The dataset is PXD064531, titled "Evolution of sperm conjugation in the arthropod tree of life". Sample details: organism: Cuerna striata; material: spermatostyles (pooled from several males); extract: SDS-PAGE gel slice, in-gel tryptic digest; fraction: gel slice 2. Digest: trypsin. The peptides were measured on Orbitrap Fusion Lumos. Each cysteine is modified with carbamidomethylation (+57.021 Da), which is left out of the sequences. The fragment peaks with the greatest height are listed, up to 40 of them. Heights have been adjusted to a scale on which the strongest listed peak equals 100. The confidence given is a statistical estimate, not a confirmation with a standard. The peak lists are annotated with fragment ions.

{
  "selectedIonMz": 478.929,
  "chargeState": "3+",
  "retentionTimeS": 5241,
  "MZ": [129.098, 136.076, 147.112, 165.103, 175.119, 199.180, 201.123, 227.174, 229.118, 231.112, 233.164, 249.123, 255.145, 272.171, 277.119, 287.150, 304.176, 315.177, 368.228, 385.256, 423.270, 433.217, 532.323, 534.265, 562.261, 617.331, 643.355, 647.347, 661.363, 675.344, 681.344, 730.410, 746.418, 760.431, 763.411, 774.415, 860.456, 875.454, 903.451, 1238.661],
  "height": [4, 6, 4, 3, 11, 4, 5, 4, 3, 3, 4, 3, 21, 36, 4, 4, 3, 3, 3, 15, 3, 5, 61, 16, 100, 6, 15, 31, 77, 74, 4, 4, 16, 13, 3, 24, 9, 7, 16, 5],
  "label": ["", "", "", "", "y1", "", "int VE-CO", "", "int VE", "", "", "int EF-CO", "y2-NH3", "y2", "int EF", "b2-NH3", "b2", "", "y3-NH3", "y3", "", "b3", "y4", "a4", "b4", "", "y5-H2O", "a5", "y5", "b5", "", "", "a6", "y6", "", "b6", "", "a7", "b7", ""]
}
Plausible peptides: {"FREEIVEFLPR": "firm"}
Modifications: none; Monoisotopic mass: 1433.7667 Da; Explained intensity: 89%; Measured neutral mass: 1433.765 Da